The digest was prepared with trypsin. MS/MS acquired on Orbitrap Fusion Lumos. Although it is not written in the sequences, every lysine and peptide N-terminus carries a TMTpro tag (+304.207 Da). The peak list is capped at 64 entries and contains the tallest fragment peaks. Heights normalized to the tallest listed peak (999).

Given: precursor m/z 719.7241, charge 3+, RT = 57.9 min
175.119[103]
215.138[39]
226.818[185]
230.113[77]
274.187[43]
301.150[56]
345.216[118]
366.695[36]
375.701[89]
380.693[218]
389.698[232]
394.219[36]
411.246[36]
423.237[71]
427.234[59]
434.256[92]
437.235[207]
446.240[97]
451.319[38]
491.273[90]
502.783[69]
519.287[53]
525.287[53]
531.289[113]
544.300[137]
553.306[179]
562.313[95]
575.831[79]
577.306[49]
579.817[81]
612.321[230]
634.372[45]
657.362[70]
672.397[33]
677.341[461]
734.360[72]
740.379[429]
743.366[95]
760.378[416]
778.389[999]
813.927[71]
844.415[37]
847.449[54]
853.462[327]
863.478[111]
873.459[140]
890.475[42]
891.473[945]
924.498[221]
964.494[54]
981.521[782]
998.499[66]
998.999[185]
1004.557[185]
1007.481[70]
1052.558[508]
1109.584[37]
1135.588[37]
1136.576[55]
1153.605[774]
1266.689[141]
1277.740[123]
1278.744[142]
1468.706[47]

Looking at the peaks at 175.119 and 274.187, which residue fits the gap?
The residue matching the gap of 99.068 is valine (V), residue mass 99.068.

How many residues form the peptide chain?
Residues: 18.

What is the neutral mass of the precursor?
Computed: 2156.150 Da. Method: (m/z − 1.00728) × 3.

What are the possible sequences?
EGADTLITAGAIQSNHVR
Probability: 99%

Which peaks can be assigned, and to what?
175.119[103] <y1>
215.138[39] <TL internal>
226.818[185] <?>
230.113[77] <TAG internal>
274.187[43] <y2>
301.150[56] <TAGA internal>
345.216[118] <?>
366.695[36] <?>
375.701[89] <?>
380.693[218] <?>
389.698[232] <?>
394.219[36] <y3-NH3>
411.246[36] <y3>
423.237[71] <?>
427.234[59] <y7 2+>
434.256[92] <b1>
437.235[207] <?>
446.240[97] <?>
451.319[38] <?>
491.273[90] <b2>
502.783[69] <?>
519.287[53] <?>
525.287[53] <y4>
531.289[113] <?>
544.300[137] <b3-H2O>
553.306[179] <?>
562.313[95] <b3>
575.831[79] <?>
577.306[49] <y11 2+>
579.817[81] <?>
612.321[230] <y5>
634.372[45] <?>
657.362[70] <?>
672.397[33] <?>
677.341[461] <b4>
734.360[72] <?>
740.379[429] <y6>
743.366[95] <?>
760.378[416] <b5-H2O>
778.389[999] <b5>
813.927[71] <?>
844.415[37] <?>
847.449[54] <?>
853.462[327] <y7>
863.478[111] <a6>
873.459[140] <b6-H2O>
890.475[42] <?>
891.473[945] <b6>
924.498[221] <y8>
964.494[54] <y9-NH3>
981.521[782] <y9>
998.499[66] <?>
998.999[185] <?>
1004.557[185] <b7>
1007.481[70] <?>
1052.558[508] <y10>
1109.584[37] <?>
1135.588[37] <y11-H2O>
1136.576[55] <y11-NH3>
1153.605[774] <y11>
1266.689[141] <y12>
1277.740[123] <?>
1278.744[142] <?>
1468.706[47] <?>
Further peaks fit a co-eluting peptide: RLDYQGIYTPDQVER (3+), giving y4 531.289, y6 743.366, y7 844.415, y8 1007.481, y12 1468.706